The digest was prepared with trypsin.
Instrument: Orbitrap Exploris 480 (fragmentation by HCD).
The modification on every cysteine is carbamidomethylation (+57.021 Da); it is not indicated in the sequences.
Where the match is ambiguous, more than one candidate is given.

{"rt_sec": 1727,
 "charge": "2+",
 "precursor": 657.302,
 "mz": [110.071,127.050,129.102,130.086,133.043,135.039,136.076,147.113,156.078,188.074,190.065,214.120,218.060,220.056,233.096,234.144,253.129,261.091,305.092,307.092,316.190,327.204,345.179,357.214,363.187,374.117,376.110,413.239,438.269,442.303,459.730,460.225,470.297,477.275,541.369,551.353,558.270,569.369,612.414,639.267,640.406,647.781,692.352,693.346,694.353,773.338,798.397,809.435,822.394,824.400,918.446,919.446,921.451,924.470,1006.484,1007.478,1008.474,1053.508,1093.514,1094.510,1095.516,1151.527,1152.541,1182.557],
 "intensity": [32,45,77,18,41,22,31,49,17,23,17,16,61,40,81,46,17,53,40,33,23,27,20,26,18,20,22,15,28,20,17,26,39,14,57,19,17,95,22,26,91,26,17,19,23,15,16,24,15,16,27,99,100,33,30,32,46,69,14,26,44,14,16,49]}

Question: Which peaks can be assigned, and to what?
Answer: 147.113 is y1; 438.269 is y3; 551.353 is y4; 809.435 is y6; 924.470 is y7; 1053.508 is y8; 1182.557 is y9; 261.091 is b2; 129.102 is y1-H2O; 130.086 is y1-NH3; 233.096 is a2; 374.117 is EED internal; 136.076 is imm(Y)

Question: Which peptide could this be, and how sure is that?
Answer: MEEDEELYKK
Confidence: 0.99

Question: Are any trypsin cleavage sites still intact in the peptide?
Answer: 1, namely after K9.

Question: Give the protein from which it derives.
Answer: Large ribosomal subunit protein uL18 (rpl5a, Q7ZUI0), residues 212 to 221.